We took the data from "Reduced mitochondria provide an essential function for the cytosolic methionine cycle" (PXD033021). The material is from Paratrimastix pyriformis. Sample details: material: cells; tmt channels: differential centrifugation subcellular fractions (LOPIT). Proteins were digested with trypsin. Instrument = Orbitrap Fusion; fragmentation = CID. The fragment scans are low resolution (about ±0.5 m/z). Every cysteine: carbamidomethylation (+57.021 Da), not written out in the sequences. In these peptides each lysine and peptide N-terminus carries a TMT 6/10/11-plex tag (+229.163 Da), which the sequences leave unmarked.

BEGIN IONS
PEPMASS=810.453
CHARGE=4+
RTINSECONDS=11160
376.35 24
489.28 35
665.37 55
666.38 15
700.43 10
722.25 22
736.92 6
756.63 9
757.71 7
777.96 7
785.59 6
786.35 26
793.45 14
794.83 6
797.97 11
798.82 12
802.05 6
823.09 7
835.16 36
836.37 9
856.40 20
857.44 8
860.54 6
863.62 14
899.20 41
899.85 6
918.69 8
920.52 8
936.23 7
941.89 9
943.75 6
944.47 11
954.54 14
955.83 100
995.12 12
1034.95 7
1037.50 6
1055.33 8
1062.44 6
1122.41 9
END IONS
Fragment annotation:
376.35	y1
489.28	y2
665.37	y10^2
786.35	y13^2
835.16	b13^2
856.40	b6
857.44	b6 isotope
863.62	b14^2
899.20	b15^2
955.83	b16^2
995.12	b17-18^2
Call: FIGPLVPMLDENLGALPPAVEESMLK
Confidence: 90%
Not ruled out: none in contention
PTMs: only the fixed ones; Theoretical neutral mass: 3237.7799 Da; Explained intensity: 59%; Backbone bonds with an ion: 7 of 25; Organism: Paratrimastix pyriformis; Observed mass: 3237.783 Da; Order not fixed by the main ion series: F1-V6, P7-L13, P17-M24